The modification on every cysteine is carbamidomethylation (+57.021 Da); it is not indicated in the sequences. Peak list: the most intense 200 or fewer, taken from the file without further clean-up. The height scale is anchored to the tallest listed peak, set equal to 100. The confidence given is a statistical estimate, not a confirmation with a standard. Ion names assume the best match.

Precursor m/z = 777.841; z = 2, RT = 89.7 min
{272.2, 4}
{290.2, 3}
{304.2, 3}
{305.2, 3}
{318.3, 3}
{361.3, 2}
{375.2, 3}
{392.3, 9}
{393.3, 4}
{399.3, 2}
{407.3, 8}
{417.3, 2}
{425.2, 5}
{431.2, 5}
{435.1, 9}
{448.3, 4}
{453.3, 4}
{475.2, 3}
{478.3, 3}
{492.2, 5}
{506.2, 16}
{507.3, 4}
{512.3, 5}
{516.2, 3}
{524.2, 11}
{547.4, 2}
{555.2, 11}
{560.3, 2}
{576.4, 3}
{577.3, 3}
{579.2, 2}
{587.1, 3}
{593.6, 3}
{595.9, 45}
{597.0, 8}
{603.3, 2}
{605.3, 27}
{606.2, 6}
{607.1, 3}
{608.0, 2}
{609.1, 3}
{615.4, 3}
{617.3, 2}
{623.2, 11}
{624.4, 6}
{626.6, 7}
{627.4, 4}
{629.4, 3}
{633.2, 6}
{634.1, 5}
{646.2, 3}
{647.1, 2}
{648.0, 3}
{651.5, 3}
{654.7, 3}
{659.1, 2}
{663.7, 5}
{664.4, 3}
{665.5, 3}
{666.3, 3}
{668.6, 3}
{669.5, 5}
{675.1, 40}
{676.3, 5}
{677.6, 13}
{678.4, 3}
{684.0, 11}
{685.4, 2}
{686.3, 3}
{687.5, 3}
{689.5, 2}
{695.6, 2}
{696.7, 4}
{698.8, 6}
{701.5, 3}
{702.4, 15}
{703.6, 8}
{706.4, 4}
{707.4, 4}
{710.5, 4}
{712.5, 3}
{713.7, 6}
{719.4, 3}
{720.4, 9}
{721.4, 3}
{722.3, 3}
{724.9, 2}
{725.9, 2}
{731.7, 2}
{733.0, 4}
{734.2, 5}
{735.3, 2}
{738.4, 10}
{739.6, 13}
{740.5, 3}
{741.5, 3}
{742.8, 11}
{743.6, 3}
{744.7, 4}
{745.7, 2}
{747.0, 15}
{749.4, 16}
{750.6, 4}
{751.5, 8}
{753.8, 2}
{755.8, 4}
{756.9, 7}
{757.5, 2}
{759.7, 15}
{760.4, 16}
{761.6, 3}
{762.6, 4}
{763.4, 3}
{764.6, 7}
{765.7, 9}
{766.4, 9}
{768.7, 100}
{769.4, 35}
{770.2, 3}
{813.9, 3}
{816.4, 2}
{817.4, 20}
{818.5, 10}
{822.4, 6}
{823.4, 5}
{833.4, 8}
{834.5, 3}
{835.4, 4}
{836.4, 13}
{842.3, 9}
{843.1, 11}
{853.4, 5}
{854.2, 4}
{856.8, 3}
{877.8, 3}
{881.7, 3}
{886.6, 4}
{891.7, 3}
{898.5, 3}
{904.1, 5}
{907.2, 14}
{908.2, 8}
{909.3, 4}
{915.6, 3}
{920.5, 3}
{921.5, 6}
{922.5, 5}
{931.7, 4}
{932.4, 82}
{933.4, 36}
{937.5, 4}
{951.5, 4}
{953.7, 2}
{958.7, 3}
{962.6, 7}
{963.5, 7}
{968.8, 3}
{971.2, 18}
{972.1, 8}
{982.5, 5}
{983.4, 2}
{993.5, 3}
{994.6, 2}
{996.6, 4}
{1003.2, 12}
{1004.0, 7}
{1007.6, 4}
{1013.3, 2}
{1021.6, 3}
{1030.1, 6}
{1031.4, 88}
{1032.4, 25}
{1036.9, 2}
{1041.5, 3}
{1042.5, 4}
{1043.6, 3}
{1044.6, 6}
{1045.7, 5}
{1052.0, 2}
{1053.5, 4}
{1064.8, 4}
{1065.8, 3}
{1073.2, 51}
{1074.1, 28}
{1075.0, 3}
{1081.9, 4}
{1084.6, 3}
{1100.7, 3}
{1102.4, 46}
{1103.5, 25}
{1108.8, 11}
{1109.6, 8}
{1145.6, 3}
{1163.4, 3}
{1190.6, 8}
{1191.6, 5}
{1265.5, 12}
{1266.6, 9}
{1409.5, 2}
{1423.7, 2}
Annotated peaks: y4 392.3, y5 555.2, y6 702.4, y7 817.4, y8 932.4, y9 1031.4, y10 1102.4, y11 1265.5, y12 2+ 684.0, y13 1423.7, b3 290.2, b5 524.2, b6 623.2, b7 738.4, b8 853.4, b10 1163.4, b3-H2O 272.2, b4-H2O 435.1, b5-H2O 506.2, b6-H2O 605.3, parent-H2O 2+ 768.7, b5-H2O 13C 507.3, b6-H2O 13C 606.2, b6 13C 624.4, y7 13C 818.5, y8 13C 933.4, y9 13C 1032.4, y10 13C 1103.5, y11 13C 1266.6
First choice: MGTYAVDDFYSGTK
Confidence in the match: 0.99
Calculated monoisotopic mass: 1553.6708 Da; Matched intensity: 39%; Cleavages seen: 10 of 13; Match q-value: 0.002; Cleavage: one end was not made by the enzyme

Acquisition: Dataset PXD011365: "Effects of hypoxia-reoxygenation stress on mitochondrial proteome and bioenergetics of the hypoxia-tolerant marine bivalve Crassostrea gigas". Organism: Magallana gigas. The proteins were cleaved with trypsin. Precursors were fragmented using CID. Low-resolution MS/MS; allow 0.5 m/z on fragment masses.